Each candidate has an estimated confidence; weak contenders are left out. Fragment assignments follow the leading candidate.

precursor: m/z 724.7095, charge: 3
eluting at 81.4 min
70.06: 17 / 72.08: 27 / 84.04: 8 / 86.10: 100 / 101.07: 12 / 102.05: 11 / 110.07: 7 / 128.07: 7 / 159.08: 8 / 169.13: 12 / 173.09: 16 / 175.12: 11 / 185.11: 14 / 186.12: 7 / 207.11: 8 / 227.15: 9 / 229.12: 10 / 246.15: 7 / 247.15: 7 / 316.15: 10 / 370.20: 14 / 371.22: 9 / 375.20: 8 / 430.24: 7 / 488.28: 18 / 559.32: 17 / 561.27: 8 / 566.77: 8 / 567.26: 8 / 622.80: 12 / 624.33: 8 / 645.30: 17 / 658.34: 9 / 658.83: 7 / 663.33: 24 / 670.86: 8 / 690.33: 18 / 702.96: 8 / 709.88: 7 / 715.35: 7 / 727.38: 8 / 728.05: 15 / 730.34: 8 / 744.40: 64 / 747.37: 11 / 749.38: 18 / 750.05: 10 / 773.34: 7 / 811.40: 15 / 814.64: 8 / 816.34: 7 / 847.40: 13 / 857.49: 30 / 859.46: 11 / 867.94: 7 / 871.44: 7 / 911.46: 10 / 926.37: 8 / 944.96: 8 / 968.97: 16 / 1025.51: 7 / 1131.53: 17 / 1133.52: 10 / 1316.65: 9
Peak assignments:
mz,ion
175.12,y1 +R
246.15,y2 +A
375.20,y3 +E
488.28,y4 +L
559.32,y5 +A
744.40,y7 +GQ
857.49,y8 +L
229.12,b2 +IN[+0.9840]
871.44,b8
1131.53,b10 +ME
727.38,y7-17
86.10,immonium L/I
101.07,immonium Q
Candidate: IN[+0.9840]GITEEIMEIALGQALEAR, 95%
PTMs: deamidation on N2 | Molecular formula: C93H158N24O33S | Theoretical neutral mass: 2171.1144 Da | Mass error: -3.5 ppm | Bonds covered: 10 of 19 | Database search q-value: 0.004 | Species: Pseudomonas putida | Precursor neutral mass: 2171.107 Da

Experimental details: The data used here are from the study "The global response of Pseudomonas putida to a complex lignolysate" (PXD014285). The sample was obtained from Pseudomonas putida KT2440. enzyme=trypsin. Tandem mass spectra were obtained on 6550 iFunnel Q-TOF LC/MS.